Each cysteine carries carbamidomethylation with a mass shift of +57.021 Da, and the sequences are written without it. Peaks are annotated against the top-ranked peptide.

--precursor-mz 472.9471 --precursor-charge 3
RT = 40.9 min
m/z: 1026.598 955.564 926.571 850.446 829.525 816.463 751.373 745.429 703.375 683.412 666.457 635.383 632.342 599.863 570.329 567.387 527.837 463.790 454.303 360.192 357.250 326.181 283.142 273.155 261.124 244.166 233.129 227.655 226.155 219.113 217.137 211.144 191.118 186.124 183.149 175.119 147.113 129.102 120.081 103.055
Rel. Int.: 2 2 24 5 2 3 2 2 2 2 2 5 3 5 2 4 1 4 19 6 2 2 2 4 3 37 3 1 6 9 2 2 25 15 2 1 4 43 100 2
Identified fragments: {"120.081": "F immonium", "129.102": "y1-H2O", "147.113": "y1", "183.149": "internal-IP-CO", "186.124": "internal-GK", "191.118": "a2", "211.144": "internal-IP", "219.113": "b2", "226.155": "y2-H2O", "227.655": "y4++", "233.129": "internal-PY-CO", "244.166": "y2", "261.124": "internal-PY", "273.155": "internal-SGK", "357.250": "y3", "360.192": "internal-PYV", "454.303": "y4", "463.790": "y8++", "527.837": "y9++", "567.387": "y5", "570.329": "internal-PYVIP", "599.863": "y11++", "635.383": "y12++", "666.457": "y6", "683.412": "internal-PYVIPL", "751.373": "b7", "829.525": "y7", "850.446": "b8", "926.571": "y8"}
Rank 1: FASGKPYVIPLPK
Match probability: 0.99
Formula: C70H109N15O16
Error: +1.3 ppm
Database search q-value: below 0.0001
From protein: Polyketide synthase (GPY51_15770, A0A6L9JRD0)
Position in protein: 83-95
Species: Photorhabdus laumondii

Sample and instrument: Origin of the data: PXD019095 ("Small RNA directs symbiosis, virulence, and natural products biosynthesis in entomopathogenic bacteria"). Organism: Photorhabdus laumondii. Digestion protease: trypsin. Instrument of acquisition: Q Exactive.